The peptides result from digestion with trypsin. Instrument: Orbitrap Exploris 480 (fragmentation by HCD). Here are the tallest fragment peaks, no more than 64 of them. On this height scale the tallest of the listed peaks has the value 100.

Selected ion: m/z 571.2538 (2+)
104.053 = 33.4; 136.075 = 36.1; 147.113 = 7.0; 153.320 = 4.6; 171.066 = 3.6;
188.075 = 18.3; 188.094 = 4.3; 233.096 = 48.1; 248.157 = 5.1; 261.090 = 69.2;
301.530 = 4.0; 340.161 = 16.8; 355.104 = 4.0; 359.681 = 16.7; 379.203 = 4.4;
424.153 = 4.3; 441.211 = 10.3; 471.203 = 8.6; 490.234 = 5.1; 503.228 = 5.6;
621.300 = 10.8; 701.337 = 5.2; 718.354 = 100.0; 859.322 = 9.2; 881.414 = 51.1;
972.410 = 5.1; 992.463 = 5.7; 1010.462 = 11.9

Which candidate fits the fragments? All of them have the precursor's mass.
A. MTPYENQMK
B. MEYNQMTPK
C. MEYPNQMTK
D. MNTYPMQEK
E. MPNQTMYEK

C.

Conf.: 99%
Fragment ions: y(6) = 718.354, b(2) = 261.090, y(7) = 881.414, a(2) = 233.096, imm. Y = 136.075, imm. M = 104.053, PNQ internal = 340.161, y(6)++ = 359.681, y(8) = 1010.462, y(5) = 621.300, y(7)++ = 441.211, PNQM internal = 471.203, y(1) = 147.113, y(8)-H2O = 992.463, YPNQ internal = 503.228, y(6)-NH3 = 701.337, y(4)-NH3 = 490.234, y(2) = 248.157, y(3) = 379.203, b(3) = 424.153